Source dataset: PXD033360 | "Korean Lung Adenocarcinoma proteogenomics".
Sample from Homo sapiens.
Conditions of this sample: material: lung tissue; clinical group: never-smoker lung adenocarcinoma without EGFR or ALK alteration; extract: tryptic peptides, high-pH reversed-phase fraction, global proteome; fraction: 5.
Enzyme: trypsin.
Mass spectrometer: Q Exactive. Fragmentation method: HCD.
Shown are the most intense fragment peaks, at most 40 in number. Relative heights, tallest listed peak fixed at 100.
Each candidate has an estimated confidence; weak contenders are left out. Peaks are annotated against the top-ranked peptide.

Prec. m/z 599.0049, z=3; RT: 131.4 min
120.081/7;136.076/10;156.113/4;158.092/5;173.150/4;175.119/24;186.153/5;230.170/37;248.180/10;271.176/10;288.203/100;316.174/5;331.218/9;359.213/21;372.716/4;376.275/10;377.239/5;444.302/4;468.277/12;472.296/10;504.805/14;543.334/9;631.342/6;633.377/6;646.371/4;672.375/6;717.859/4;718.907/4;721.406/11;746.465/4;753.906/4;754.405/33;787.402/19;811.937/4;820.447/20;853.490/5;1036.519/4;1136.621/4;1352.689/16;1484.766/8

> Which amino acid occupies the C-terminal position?
The residue is arginine (R).

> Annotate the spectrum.
y1 +R 175.119 | y2 +L 288.203 | y6 2+ 504.805 | y10 2+ 718.907 | b1 +[+229.1629]-E 359.213 | b2 +I 472.296 | b3 +A 543.334 | b4 +Q[+0.9840] 672.375 | b5 +D 787.402 | b7 2+ +FK[+229.1629] 646.371 | b9 2+ +TD 754.405 | y1-NH3 158.092 | y2-NH3 271.176 | a1 331.218 | a2 444.302 | int. DFK[+229.1629]T 721.406 | imm F 120.081 | intact tag 230.170

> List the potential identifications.
1. [+229.1629]-EIAQ[+0.9840]DFK[+229.1629]TDLR [high, 99%]

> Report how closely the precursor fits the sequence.
The calculated value is m/z 599.0049, and the resulting error is 0.0 ppm.